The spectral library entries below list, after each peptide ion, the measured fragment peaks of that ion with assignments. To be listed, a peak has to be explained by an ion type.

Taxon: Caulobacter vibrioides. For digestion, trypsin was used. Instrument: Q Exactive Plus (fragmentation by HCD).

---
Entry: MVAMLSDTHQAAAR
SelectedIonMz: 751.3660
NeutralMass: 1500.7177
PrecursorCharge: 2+
mz_array: [104.053, 171.113, 175.090, 175.119, 200.103, 203.085, 203.121, 217.137, 231.116, 245.132, 246.156, 302.153, 316.168, 317.194, 370.216, 377.700, 388.229, 405.201, 415.238, 433.192, 435.214, 470.220, 478.732, 499.261, 516.288, 526.765, 535.272, 546.274, 591.783, 600.792, 627.304, 636.312, 653.348, 685.844, 754.393, 869.421, 938.441, 939.432, 956.453, 1052.513, 1069.537, 1200.578, 1253.604, 1271.615]
intensity_array: [15, 2, 8, 18, 2, 15, 69, 6, 54, 4, 6, 100, 7, 7, 1, 2, 13, 7, 6, 13, 4, 1, 13, 1, 14, 1, 19, 1, 1, 15, 2, 29, 16, 5, 27, 24, 5, 4, 81, 1, 49, 22, 1, 36]
ion: ["imm M", "internal VA", "internal AM-CO", "y1", "internal QA", "internal AM", "a2", "internal ML-CO", "b2", "internal ML", "y2", "b3", "internal AML", "y3", "y4-H2O", "y7++", "y4", "a4", "internal VAML", "b4", "y8++", "y9-NH3++", "y9++", "y5-NH3", "y5", "y10-NH3++", "y10++", "b5", "y11-H2O++", "y11++", "y12-H2O++", "y12++", "y6", "y13++", "y7", "y8", "y9-H2O", "y9-NH3", "y9", "y10-NH3", "y10", "y11", "y12-H2O", "y12"]
Confidence in the match: almost certain, 99%

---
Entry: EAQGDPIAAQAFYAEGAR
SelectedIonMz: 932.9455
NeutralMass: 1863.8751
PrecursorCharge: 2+
mz_array: [129.066, 173.092, 175.119, 183.076, 183.149, 186.087, 200.103, 201.087, 211.144, 270.108, 282.181, 301.114, 303.177, 311.135, 329.145, 353.218, 368.156, 372.152, 386.167, 432.220, 481.279, 483.184, 501.193, 503.256, 552.314, 580.235, 666.320, 682.852, 693.321, 711.328, 764.358, 782.365, 813.387, 823.903, 853.409, 884.425, 995.457, 1012.484, 1083.520, 1154.558, 1267.643, 1364.695, 1479.724, 1536.742]
intensity_array: [4, 4, 5, 10, 25, 5, 9, 4, 10, 3, 12, 27, 13, 32, 7, 4, 9, 4, 2, 5, 4, 15, 8, 12, 2, 4, 12, 12, 3, 6, 2, 5, 15, 3, 3, 24, 4, 26, 44, 63, 10, 100, 8, 15]
ion: ["internal GA", "a2", "y1", "b2-H2O", "internal PI-CO", "internal QG", "internal AQ", "b2", "internal PI", "internal GDP", "internal PIA", "internal QGD", "y3", "b3-H2O", "b3", "internal PIAA", "b4-H2O", "internal AQGD", "b4", "y4", "internal PIAAQ", "b5-H2O", "b5", "y5", "internal PIAAQA", "b6-H2O", "y6", "y13++", "b7-H2O", "b7", "b8-H2O", "b8", "y7", "y16-H2O++", "b9", "y8", "y9-NH3", "y9", "y10", "y11", "y12", "y13", "y14", "y15"]
Confidence in the match: almost certain, 99%